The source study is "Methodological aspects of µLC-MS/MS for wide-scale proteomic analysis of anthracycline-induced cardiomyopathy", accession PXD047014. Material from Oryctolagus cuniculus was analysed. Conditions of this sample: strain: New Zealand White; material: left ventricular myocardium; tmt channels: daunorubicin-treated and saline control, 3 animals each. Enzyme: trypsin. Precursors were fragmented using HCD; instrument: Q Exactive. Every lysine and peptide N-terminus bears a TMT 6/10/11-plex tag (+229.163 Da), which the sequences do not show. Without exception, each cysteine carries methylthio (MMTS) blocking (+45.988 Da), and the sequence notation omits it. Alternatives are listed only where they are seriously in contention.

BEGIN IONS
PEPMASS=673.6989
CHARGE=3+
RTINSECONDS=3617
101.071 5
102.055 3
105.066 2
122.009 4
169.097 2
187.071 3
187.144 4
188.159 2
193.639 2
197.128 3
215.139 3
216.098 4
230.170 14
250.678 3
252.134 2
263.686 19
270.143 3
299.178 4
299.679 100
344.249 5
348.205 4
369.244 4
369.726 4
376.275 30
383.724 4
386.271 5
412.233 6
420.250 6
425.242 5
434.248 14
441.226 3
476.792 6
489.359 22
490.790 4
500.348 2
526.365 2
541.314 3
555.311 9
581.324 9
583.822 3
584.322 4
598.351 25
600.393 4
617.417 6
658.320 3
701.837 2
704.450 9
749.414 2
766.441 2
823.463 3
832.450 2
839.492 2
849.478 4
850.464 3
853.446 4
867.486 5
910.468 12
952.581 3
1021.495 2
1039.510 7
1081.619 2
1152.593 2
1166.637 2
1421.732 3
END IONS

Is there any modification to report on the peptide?
Negative.

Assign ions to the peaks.
- y1 +K, 376.28
- y2 +L, 489.36
- y3 +Q, 617.42
- y4 +S, 704.45
- y5 +C, 853.45
- y6 +G, 910.47
- y7 +E, 1039.51
- y8 +I, 1152.59
- y11 +PAT, 1421.73
- b1 +R, 386.27
- b1²⁺, 193.64
- b3 +PD, 598.35
- b3²⁺, 299.68
- b4²⁺ +P, 348.21
- b5 +A, 766.44
- b5²⁺, 383.72
- b6 +T, 867.49
- b6²⁺, 434.25
- b7²⁺ +I, 490.79
- b8²⁺ +E, 555.31
- b9 +G, 1166.64
- b9²⁺, 583.82
- b10²⁺ +C, 658.32
- b11²⁺ +S, 701.84
- y3-NH3, 600.39
- y7-H2O, 1021.50
- b3-NH3, 581.32
- b5-NH3, 749.41
- b6-H2O, 849.48
- b6-NH3, 850.46
- b6-H2O²⁺, 425.24
- a6, 839.49
- int(PA), 169.10
- int(EG), 187.07
- int(TI-CO), 187.14
- int(TI-H2O), 197.13
- int(TI), 215.14
- int(SQ), 216.10
- int(PAT-H2O), 252.13
- int(PAT), 270.14
- imm Q, 101.07
- imm E, 102.06
- cleaved tag, 230.17
- b9²⁺ isotope, 584.32

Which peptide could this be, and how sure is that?
RPDPATIEGCSQLK
Estimated confidence: confident

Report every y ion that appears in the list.
y1, y2, y3, y4, y5, y6, y7, y8 and y11.

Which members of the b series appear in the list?
b1, b3, b4, b5, b6, b7, b8, b9, b10 and b11.

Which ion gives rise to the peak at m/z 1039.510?
That's y7 at m/z 1039.510, in other words the last 7 residues (EGCSQLK), charge 1+.